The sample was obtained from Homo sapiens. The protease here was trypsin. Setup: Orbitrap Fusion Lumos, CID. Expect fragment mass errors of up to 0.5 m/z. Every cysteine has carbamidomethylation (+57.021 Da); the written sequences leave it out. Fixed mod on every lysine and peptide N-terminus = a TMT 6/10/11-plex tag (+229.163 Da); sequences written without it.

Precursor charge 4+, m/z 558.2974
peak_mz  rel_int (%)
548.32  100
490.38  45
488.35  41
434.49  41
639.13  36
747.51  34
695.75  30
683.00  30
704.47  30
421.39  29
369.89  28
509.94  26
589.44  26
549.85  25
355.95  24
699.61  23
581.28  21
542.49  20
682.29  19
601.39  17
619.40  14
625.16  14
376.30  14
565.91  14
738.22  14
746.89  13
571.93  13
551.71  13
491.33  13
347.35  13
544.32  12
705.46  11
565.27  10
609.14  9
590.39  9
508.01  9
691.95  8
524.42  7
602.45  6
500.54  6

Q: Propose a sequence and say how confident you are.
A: SLNGHEFDFIHDVNK 0.99

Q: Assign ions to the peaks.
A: 369.89: b5^2+; 376.30: y1; 421.39: y5^2+; 434.49: b6^2+; 490.38: y2; 491.33: y2 iso1; 508.01: b7^2+; 544.32: b3; 548.32: b12^3+; 565.27: b8^2+; 589.44: y3; 590.39: y3 iso1; 601.39: b4; 602.45: b4 iso1; 609.14: y8^2+; 639.13: b9^2+; 695.75: b10^2+; 704.47: y4; 705.46: y4 iso1; 746.89: y10^2+

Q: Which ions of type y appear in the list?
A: y1, y2, y3, y4, y5, y8 and y10.